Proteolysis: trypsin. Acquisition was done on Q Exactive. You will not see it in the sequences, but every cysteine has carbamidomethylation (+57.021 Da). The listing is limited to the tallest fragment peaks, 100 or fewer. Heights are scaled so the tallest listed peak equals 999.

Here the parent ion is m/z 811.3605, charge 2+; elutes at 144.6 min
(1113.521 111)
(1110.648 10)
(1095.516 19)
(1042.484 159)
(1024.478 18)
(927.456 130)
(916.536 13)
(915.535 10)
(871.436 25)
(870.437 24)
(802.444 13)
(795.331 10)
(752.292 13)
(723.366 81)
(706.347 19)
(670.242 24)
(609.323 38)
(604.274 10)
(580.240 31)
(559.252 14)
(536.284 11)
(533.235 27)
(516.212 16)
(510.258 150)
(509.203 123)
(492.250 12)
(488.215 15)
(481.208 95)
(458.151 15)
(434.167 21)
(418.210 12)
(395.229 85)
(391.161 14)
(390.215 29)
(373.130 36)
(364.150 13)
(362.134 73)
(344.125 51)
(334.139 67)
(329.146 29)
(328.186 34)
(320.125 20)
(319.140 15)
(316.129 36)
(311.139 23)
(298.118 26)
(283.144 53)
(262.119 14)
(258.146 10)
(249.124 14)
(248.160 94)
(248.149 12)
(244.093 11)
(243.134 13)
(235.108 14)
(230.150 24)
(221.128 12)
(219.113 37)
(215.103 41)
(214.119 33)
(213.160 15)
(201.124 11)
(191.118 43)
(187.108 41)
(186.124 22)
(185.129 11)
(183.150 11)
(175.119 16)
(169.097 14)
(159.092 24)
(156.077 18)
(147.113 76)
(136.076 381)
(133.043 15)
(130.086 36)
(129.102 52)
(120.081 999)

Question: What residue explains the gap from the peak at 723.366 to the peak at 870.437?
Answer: The observed gap, 147.071, agrees with the residue mass of phenylalanine (F), 147.068.

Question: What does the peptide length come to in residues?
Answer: 14 residues.

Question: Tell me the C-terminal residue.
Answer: K = lysine.

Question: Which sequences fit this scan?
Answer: [Gln->pyro-Glu]-QSYFADGFNVDFTK
Estimated probability: 0.99

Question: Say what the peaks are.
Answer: immonium F at 120.081, y1-18 at 129.102, y1-17 at 130.086, immonium Y at 136.076, y1 at 147.113, int(NV-28) at 186.124, int(VD-28) at 187.108, int(FA-28) at 191.118, int(NV) at 214.119, int(VD) at 215.103, int(FA) at 219.113, int(FT-28) at 221.128, y2-18 at 230.150, int(ADG) at 244.093, y2 at 248.160, int(FT) at 249.124, int(FN) at 262.119, int(YF-28) at 283.144, int(YF) at 311.139, int(GFN) at 319.140, int(DGF) at 320.125, int(NVD) at 329.146, a3 at 334.139, b3-18 at 344.125, b3 at 362.134, int(DFT) at 364.150, int(FADG) at 391.161, y3 at 395.229, int(GFNV) at 418.210, int(DGFN) at 434.167, a4 at 481.208, y4-18 at 492.250, b4 at 509.203, y4 at 510.258, b5 at 580.240, y5 at 609.323, y6-17 at 706.347, y6 at 723.366, b7 at 752.292, y7 at 870.437, y7 M+1 at 871.436, y8 at 927.456, y9-18 at 1024.478, y9 at 1042.484, y10-18 at 1095.516, y10 at 1113.521

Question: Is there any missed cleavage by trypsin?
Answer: No.

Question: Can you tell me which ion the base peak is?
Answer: Ion immonium F is the peak at m/z 120.081: the immonium ion of phenylalanine.

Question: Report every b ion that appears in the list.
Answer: b3, b4, b5 and b7.

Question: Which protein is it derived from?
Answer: Thyroxine-binding globulin (LOC127375470, A0A8P4KNY5), residues 158 to 171.